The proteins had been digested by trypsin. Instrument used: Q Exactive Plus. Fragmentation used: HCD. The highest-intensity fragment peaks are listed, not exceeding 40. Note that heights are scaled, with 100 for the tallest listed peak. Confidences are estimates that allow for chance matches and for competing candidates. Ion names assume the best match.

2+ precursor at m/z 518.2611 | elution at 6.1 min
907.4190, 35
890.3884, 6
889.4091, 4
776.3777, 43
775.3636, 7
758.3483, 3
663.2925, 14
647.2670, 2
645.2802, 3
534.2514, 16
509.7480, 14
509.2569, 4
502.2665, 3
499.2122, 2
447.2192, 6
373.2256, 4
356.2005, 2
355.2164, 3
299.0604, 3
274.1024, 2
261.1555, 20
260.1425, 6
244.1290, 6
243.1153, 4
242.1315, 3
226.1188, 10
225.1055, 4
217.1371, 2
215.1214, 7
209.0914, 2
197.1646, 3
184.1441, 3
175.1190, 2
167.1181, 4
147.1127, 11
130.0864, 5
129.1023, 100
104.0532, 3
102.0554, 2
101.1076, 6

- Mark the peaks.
  101.1076 [a1]; 102.0554 [imm. E]; 104.0532 [imm. M]; 129.1023 [y1-H2O]; 130.0864 [y1-NH3]; 147.1127 [y1]; 242.1315 [b2-H2O]; 243.1153 [b2-NH3]; 244.1290 [y2-NH3]; 260.1425 [b2]; 261.1555 [y2]; 274.1024 [internal ESG]; 355.2164 [b3-H2O]; 356.2005 [b3-NH3]; 373.2256 [b3]; 447.2192 [y4]; 502.2665 [b4]; 509.2569 [parent-H2O++]; 509.7480 [parent-NH3++]; 534.2514 [y5]; 645.2802 [y6-H2O]; 663.2925 [y6]; 775.3636 [b7]; 776.3777 [y7]; 889.4091 [b8]; 890.3884 [y8-NH3]; 907.4190 [y8]

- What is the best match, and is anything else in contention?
    KMLESGENK (near certain)

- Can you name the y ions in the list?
  y1, y2, y4, y5, y6, y7 and y8.

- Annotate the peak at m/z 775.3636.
  The ion observed at m/z 775.3636 is b7. It represents the first 7 residues (KMLESGE), charge 1+.